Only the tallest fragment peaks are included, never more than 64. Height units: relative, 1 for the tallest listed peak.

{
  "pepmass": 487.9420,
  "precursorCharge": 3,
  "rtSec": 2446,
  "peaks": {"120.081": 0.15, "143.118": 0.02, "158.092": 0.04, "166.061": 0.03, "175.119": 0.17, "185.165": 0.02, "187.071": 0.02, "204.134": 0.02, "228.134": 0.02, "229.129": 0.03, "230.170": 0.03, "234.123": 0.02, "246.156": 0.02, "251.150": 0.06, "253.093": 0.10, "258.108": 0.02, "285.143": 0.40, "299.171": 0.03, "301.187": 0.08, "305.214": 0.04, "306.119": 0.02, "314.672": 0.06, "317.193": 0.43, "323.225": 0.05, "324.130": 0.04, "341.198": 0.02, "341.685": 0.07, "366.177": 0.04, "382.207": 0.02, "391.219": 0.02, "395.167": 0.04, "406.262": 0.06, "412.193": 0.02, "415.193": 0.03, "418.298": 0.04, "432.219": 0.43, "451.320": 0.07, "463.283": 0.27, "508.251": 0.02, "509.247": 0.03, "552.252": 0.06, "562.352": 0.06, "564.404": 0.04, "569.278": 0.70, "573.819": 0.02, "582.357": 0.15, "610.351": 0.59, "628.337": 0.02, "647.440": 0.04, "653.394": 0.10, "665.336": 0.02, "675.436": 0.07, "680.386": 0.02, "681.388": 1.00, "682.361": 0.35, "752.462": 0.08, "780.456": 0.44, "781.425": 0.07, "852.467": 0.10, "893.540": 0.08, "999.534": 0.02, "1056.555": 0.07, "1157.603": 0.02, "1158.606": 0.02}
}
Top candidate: (tmtpro)-TGFAVIHDAAR - 0.99
Error: -1.3 ppm; Matched intensity: 87%; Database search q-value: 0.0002
Identified fragments: 175.119 (y1 +R), 246.156 (y2 +A), 317.193 (y3 +A), 432.219 (y4 +D), 569.278 (y5 +H), 285.143 (y5++), 682.361 (y6 +I), 341.685 (y6++), 781.425 (y7 +V), 391.219 (y7++), 852.467 (y8 +A), 999.534 (y9 +F), 1056.555 (y10 +G), 406.262 (b1 +(tmtpro)-T), 463.283 (b2 +G), 610.351 (b3 +F), 681.388 (b4 +A), 780.456 (b5 +V), 893.540 (b6 +I), 158.092 (y1-NH3), 229.129 (y2-NH3), 415.193 (y4-NH3), 552.252 (y5-NH3), 665.336 (y6-NH3), 582.357 (a3), 653.394 (a4), 752.462 (a5), 187.071 (internal DA), 251.150 (internal IH), 253.093 (internal HD), 258.108 (internal DAA), 324.130 (internal HDA), 366.177 (internal IHD), 395.167 (internal HDAA), 120.081 (Imm-F), 305.214 (intact tag)

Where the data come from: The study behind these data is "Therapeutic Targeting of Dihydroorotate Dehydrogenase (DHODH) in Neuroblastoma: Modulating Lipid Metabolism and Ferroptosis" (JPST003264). The sample was obtained from Homo sapiens. The peptides come from proteins digested with trypsin. The measurements used Orbitrap Fusion Lumos as the mass spectrometer and HCD for fragmentation.